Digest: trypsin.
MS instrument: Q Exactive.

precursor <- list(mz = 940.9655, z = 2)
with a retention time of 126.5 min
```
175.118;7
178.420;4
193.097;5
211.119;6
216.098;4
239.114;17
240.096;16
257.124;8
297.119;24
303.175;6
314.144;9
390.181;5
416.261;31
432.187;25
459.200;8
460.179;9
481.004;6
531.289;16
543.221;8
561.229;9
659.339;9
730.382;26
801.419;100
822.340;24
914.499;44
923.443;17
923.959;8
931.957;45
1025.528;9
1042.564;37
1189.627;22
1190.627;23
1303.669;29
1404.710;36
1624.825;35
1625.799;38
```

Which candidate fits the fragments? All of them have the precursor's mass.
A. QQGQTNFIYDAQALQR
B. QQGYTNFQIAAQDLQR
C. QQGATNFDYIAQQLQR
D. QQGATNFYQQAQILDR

Candidate B.

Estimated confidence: almost certain
Peak labels: 175.118 [y1], 216.098 [internal-TN], 239.114 [b2-H2O], 240.096 [b2-NH3], 257.124 [b2], 297.119 [b3-NH3], 303.175 [y2], 314.144 [b3], 416.261 [y3], 459.200 [b4-H2O], 460.179 [b4-NH3], 531.289 [y4], 561.229 [b5-NH3], 659.339 [y5], 730.382 [y6], 801.419 [y7], 822.340 [b7-NH3], 914.499 [y8], 931.957 [p-H2O^2], 1025.528 [y9-NH3], 1042.564 [y9], 1189.627 [y10], 1190.627 [y10 iso1], 1303.669 [y11], 1404.710 [y12]